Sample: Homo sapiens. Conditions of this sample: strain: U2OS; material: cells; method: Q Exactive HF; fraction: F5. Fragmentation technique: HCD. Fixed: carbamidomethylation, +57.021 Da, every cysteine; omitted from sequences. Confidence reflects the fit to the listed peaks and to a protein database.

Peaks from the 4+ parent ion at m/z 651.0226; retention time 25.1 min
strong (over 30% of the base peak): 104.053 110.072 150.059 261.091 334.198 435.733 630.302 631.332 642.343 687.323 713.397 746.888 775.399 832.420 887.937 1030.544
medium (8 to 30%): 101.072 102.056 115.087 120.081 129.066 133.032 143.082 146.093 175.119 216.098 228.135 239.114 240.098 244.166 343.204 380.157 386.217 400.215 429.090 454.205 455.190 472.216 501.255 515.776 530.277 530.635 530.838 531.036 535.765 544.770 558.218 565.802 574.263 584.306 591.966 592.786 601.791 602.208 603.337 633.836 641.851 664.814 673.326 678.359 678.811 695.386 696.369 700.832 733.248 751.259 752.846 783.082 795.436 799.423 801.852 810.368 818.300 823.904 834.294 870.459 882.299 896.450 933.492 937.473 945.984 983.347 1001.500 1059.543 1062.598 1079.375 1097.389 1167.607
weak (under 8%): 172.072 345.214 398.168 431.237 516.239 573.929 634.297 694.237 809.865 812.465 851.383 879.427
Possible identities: {"AALTHHPAAMSNGNMNTMGHM[Oxidation]MEM": "50%", "AALTHHPAAMSNGNMNTMGHMM[Oxidation]EM": "50%"}
Same sequence; the site is what is uncertain.
Source protein: Cyclic AMP-responsive element-binding protein 5 (CREB5, Q02930); Protein positions: 238-261; Species: Homo sapiens
Fragment annotation, assuming the first:
102.056	imm(E)
104.053	imm(M)
110.072	imm(H)
115.087	a2
143.082	b2
150.059	y1
261.091	y2-H2O
400.215	b8++
435.733	b9++
501.255	b10++
535.765	b11-H2O++
544.770	b11++
573.929	b17+++
574.263	b17+++ iso1
592.786	b12-H2O++
601.791	b12++
603.337	a6
630.302	b13++
631.332	b6
678.811	b14-NH3++
687.323	b14++
694.237	y5
733.248	y6-H2O
751.259	y6
752.846	b15++
799.423	b8
809.865	b16++
818.300	y7-CH4SO
851.383	b17-H2O++
870.459	b9
882.299	y7
983.347	y8
1001.500	b10
1079.375	y9-H2O
1097.389	y9